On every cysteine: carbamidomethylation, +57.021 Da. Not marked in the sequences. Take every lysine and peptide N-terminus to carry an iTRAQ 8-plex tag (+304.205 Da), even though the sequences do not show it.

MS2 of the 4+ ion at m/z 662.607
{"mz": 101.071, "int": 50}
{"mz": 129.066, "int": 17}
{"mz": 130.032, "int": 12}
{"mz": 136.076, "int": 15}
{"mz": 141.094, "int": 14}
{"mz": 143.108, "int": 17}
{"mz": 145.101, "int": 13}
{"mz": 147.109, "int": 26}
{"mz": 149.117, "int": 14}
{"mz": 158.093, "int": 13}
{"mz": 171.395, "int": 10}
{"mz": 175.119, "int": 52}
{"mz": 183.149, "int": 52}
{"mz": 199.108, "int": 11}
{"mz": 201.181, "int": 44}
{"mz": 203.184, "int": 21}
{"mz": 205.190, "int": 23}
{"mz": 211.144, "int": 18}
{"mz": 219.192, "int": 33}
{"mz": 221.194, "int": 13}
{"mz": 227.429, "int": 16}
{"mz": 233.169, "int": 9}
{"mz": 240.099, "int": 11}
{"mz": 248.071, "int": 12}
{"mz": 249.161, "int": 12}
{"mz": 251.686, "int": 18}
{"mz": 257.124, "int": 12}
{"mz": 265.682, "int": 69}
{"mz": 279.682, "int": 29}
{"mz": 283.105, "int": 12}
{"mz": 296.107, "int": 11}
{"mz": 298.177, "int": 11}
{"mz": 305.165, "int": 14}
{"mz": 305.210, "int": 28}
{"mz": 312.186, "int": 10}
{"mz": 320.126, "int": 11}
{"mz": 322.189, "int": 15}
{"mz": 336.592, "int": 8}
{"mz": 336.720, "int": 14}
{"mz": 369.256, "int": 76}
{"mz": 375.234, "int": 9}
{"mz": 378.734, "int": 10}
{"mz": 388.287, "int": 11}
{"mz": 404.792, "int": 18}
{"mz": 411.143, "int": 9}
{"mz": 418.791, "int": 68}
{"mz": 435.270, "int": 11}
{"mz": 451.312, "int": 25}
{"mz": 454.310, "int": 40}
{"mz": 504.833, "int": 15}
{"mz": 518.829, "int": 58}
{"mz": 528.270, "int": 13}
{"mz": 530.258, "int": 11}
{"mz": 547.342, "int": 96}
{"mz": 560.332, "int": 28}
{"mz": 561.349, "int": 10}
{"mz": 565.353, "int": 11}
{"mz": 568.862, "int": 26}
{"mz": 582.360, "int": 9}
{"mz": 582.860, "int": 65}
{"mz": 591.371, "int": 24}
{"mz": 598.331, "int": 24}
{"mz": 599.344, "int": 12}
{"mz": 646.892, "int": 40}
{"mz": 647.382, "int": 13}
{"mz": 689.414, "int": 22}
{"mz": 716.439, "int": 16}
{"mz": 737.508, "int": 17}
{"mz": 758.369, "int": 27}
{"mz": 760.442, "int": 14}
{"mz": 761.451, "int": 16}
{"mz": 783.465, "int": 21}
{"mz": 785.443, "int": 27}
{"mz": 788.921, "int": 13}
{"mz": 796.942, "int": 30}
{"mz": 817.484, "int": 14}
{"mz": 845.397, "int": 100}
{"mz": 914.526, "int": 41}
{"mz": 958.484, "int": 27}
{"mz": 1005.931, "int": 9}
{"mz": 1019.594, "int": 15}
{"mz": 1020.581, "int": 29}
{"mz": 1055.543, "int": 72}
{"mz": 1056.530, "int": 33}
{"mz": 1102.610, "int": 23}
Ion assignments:
- imm Q, 101.071
- int GA, 129.066
- imm Y, 136.076
- y1-NH3, 158.093
- y1, 175.119
- int PL-CO, 183.149
- int PL, 211.144
- int SC, 248.071
- int QQ, 257.124
- int PLS, 298.177
- y2-NH3, 305.165
- whole tag, 305.210
- y2, 322.189
- b1^2, 369.256
- b2^2, 418.791
- y3, 435.270
- b3^2, 454.310
- b4^2, 518.829
- y8^2, 528.270
- b5^2, 547.342
- b6^2, 582.860
- y4, 598.331
- b7^2, 646.892
- b1, 737.508
- y5, 758.369
- b10^2, 796.942
- y6, 845.397
- y7, 958.484
- y8, 1055.543
Hits:
#1 KVAEGAQQGDPLSCYIFR: 0.99
Modified residues: only the fixed ones
Chemical formula: C103[13C]14H187N31[15N]2O34S
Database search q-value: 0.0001
Precursor neutral mass: 2646.399 Da
Order taken from the database: Q8-D10

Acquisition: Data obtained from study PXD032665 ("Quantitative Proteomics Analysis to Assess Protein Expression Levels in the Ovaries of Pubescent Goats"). organism=Capra hircus. Sample conditions: strain: Anhui white goat; material: ovary; itraq mix: prepubertal and pubertal ovaries. The digestion used trypsin. What were the spectra measured on? Q Exactive HF.